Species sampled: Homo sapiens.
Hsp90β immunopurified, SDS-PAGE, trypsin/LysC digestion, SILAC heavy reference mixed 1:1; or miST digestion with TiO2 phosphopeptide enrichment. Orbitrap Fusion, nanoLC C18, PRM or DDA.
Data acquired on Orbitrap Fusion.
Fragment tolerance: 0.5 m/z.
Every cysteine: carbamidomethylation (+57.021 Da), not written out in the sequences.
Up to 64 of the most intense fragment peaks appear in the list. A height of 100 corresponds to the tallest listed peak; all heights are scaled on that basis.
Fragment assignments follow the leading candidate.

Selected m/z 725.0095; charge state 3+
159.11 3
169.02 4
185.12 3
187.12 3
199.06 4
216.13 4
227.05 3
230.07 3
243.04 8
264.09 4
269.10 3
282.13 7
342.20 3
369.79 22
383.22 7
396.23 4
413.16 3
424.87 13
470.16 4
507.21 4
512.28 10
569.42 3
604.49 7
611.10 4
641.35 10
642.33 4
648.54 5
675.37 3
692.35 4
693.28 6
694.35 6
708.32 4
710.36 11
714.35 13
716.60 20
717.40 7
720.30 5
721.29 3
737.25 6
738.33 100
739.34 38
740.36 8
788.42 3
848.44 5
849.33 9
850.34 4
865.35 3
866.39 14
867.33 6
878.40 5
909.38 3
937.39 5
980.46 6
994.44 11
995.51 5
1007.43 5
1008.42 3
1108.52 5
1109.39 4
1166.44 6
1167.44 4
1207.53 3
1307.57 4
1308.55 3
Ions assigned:
| m/z | ion |
|---|---|
| 185.12 | y1 +R[Label:13C(6)15N(4)] |
| 282.13 | y2 +P |
| 383.22 | y3 +T |
| 512.28 | y4 +E |
| 641.35 | y5 +E |
| 738.33 | y6 +P |
| 369.79 | y6++ |
| 866.39 | y7 +Q |
| 937.39 | y8 +A |
| 994.44 | y9 +G |
| 1166.44 | y11 +GD |
| 187.12 | b2 +VS |
| 710.36 | b7 |
| 878.40 | b9 +PA |
| 1007.43 | b10 +E |
| 1307.57 | b14 |
| 720.30 | y6-H2O |
| 848.44 | y7-H2O |
| 424.87 | y7-H2O++ |
| 169.02 | b2-H2O |
| 692.35 | b7-H2O |
| 693.28 | b7-NH3 |
| 159.11 | a2 |
| 642.33 | y5 M+1 |
| 739.34 | y6 M+1 |
| 867.33 | y7 M+1 |
| 995.51 | y9 M+1 |
| 1008.42 | b10 M+1 |
| 1167.44 | y11 M+1 |
| 1308.55 | b14 M+1 |
Possible sequences:
  VSQGSK[Label:13C(6)15N(2)]DPAEGDGAQPEETPR[Label:13C(6)15N(4)]	firm, 99%
Mods: a heavy SILAC label on K6 and a heavy SILAC label on R21 | Formula: C75[13C]12H139N21[15N]6O37 | Precursor mass error: +0.8 ppm | Taxon: Homo sapiens | Residues the ladder does not order: V1-S2, Q3-D7, P8-A9, G11-D12